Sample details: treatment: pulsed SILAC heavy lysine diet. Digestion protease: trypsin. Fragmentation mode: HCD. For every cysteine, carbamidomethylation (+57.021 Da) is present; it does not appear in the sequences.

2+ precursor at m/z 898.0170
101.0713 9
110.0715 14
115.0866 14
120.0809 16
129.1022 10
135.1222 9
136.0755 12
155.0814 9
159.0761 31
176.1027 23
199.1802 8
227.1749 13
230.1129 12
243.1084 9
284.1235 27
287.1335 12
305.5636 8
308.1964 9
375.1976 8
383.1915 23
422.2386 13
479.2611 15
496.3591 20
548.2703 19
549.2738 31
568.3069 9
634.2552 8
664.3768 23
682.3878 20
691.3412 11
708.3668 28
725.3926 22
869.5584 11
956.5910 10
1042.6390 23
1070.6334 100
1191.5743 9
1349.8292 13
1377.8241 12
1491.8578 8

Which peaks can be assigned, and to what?
imm Y	136.08
y1-NH3	159.08
y1	176.10
a2	199.18
b2	227.17
y2-NH3	230.11
int(NGA)	243.11
y3-NH3	287.13
int(PPL)	308.20
int(NPPL)	422.24
int(PPLNG)	479.26
b4	496.36
y7-NH3	708.37
y7	725.39
b7	869.56
b8	956.59
a9	1042.64
b9	1070.63
a12	1349.83
b12	1377.82
b13	1491.86

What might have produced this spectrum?
ILIRPLYSNPPLNGAR[+0.9840] (90%)

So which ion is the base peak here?
Identity of m/z 1070.6334: b9 - the first 9 residues (ILIRPLYSN), charge 1+.

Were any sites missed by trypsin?
Missed sites: 0.

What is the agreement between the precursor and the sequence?
A theoretical m/z of 898.0149 puts the error at +2.4 ppm.